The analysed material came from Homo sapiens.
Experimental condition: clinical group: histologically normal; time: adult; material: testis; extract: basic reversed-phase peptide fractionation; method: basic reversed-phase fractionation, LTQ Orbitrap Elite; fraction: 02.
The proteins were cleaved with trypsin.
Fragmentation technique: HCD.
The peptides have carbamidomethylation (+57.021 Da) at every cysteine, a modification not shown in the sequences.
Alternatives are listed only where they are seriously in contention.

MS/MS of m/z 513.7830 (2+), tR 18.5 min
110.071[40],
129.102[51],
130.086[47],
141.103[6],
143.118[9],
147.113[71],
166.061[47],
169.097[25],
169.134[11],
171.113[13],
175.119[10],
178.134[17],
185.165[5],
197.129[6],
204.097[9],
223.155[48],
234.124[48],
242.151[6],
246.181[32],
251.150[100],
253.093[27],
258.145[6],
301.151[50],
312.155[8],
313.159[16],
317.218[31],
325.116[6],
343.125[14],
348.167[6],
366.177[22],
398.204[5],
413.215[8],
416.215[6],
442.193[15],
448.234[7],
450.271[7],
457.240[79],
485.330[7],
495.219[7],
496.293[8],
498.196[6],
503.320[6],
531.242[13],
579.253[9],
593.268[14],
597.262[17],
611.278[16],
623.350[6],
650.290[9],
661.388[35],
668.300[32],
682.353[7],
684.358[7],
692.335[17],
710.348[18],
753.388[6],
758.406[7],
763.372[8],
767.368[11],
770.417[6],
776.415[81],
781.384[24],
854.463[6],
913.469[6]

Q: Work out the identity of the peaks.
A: 147.113 = y1+, 246.181 = y2+, 317.218 = y3+, 503.320 = y5+, 661.388 = y7+, 776.415 = y8+, 913.469 = y9+, 457.240 = y9++, 251.150 = b2+, 366.177 = b3+, 611.278 = b6+, 710.348 = b7+, 781.384 = b8+, 129.102 = y1-H2O+, 130.086 = y1-NH3+, 758.406 = y8-H2O+, 448.234 = y9-H2O++, 348.167 = b3-H2O+, 593.268 = b6-H2O+, 692.335 = b7-H2O+, 763.372 = b8-H2O+, 223.155 = a2+, 682.353 = a7+, 753.388 = a8+, 143.118 = internal-VA-CO, 171.113 = internal-VA, 253.093 = internal-HD, 258.145 = internal-SVA, 110.071 = imm(H)

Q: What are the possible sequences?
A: LHDGTSVAVK
Reliability: 99%
Alternative assignments: -

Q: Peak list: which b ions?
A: b2, b3, b6, b7 and b8.

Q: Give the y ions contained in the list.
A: y1, y2, y3, y5, y7, y8 and y9.

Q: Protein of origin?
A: Uncharacterized aarF domain-containing protein kinase 5 (ADCK5, Q3MIX3), residues 219 to 228.

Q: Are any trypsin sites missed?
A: No, none.